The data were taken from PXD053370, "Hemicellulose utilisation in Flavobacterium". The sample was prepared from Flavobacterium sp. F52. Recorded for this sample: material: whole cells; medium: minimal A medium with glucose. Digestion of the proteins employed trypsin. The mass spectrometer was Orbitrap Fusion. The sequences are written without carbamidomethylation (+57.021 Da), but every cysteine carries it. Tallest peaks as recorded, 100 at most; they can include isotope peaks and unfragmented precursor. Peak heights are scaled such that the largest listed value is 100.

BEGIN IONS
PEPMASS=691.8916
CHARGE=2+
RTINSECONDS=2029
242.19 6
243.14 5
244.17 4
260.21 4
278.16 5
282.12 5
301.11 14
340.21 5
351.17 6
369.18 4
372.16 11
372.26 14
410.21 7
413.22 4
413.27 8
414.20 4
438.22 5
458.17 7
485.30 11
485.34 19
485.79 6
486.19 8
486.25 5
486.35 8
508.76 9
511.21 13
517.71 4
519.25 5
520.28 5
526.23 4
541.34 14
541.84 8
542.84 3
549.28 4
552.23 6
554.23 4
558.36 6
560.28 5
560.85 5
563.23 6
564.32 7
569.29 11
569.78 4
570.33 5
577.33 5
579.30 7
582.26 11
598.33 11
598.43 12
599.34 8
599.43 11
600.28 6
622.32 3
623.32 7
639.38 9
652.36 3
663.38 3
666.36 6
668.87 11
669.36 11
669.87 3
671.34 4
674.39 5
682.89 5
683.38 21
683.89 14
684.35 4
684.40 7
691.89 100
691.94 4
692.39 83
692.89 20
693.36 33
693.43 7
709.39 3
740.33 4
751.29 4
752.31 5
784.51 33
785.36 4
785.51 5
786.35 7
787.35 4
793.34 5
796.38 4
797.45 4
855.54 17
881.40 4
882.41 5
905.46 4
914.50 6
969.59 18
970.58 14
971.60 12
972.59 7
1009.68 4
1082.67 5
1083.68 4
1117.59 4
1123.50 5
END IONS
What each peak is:
ion	m/z
y2 +PK	244.17
y3 +K	372.26
y4 +L	485.34
y5 +I	598.43
y6 +W	784.51
y7 +A	855.54
y8 +N	969.59
y8++	485.30
y9 +L	1082.67
y9++	541.84
y11++ +NE	663.38
b3 +GNE	301.11
b4 +L	414.20
b7 +NAW	785.36
b5-NH3	511.21
b6-NH3	582.26
b8-NH3	881.40
prec-H2O++	682.89
prec-NH3++	683.38
prec++	691.89
prec++ isotope	692.39
prec++ 2nd isotope	692.89
y6 isotope	785.51
b8-NH3 isotope	882.41
Rank 1: GNELNAWILKPK - 99%
Molecular formula: C64H103N17O17
Share of listed intensity explained: 47%
Precursor neutral mass: 1381.769 Da
Residues whose order the peaks leave open: N2-E3, P11-K12